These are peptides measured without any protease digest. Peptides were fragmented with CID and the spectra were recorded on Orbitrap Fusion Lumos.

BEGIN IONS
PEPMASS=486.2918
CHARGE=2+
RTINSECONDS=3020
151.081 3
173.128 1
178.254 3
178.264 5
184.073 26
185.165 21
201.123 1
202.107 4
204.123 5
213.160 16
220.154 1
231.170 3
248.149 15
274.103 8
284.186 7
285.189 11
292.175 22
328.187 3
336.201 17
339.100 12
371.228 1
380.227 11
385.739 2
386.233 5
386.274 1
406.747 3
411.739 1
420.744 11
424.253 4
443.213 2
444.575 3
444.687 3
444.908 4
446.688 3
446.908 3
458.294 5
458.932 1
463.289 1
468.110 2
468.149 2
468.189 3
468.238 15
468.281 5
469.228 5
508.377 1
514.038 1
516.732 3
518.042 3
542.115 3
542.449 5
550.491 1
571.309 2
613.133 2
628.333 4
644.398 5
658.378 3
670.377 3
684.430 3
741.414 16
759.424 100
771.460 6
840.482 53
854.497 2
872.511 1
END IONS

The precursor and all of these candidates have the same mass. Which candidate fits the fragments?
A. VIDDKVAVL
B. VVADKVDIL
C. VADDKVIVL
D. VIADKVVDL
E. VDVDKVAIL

A fits best. Matched b and y ion counts: 12 for A, 3 for B, 6 for C, 5 for D and 3 for E.

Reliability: very high, 99%
Annotation:
231.170: y2
644.398: y6
759.424: y7
872.511: y8
213.160: b2
328.187: b3
443.213: b4
571.309: b5
670.377: b6
741.414: b7
840.482: b8
420.744: b8++
854.497: y8-H2O
411.739: b8-H2O++
185.165: a2